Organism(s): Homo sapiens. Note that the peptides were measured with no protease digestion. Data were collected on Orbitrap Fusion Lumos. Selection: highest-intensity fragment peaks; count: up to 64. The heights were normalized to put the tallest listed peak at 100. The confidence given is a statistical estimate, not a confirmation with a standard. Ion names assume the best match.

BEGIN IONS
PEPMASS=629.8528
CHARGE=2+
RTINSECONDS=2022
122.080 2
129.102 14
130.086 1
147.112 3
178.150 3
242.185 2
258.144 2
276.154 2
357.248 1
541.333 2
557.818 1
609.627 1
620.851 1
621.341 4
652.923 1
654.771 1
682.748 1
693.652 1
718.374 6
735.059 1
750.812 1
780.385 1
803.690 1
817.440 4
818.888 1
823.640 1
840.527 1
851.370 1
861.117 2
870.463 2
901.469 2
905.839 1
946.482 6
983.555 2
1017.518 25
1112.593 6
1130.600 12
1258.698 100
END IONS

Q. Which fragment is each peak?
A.
ion	m/z
prec	1258.698
y9	1017.518
y1-H2O	129.102
y10	1130.600
y6	718.374
b10	1112.593
y8	946.482
y7	817.440
prec-NH3 2+	621.341
y1	147.112
b8	870.463
b9	983.555
b2	242.185
y2	276.154
y2-H2O	258.144
b5	541.333
y1-NH3	130.086
prec-H2O 2+	620.851

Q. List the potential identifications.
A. KLAEVSQNIEK [near certain, 99%]